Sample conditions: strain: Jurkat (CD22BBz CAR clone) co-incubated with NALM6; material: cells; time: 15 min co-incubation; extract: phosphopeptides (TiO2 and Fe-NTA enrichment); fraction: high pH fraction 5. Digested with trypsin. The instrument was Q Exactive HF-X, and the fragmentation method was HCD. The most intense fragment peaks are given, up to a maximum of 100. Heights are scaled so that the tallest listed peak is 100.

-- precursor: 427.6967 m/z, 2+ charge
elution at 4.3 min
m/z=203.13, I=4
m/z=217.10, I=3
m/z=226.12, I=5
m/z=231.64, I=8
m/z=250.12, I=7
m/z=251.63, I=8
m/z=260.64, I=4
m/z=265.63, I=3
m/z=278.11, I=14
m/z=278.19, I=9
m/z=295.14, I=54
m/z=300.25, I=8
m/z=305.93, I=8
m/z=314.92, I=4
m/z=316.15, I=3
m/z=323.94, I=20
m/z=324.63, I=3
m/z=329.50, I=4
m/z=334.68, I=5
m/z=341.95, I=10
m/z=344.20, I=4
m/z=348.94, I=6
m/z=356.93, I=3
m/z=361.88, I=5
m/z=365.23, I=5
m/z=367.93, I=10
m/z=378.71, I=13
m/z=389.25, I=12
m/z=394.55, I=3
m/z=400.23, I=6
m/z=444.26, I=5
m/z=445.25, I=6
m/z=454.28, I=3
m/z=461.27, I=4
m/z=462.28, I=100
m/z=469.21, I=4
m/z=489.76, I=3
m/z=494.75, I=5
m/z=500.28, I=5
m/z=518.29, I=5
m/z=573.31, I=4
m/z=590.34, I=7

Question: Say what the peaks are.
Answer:
y3 +PSR[Label:13C(6)] 365.23
y4 +P 462.28
y4++ 231.64
y5 +Q 590.34
y6++ +P 344.20
y4-H2O 444.26
y4-NH3 445.25
y5-NH3 573.31
b3-H3PO4 295.14
parent-H3PO4++ 378.71
internal PQ 226.12

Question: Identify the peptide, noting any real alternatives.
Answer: S[Phospho]PQPPSR[Label:13C(6)]
Chance of being right: 98%

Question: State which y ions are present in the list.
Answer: y3, y4, y5 and y6.

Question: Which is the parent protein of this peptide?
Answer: Zinc finger CCCH domain-containing protein 18 (ZC3H18, Q86VM9), residues 487 to 493.

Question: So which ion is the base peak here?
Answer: The peak at m/z 462.28 is assigned to y4, which represents the last 4 residues (PPSR), charge 1+.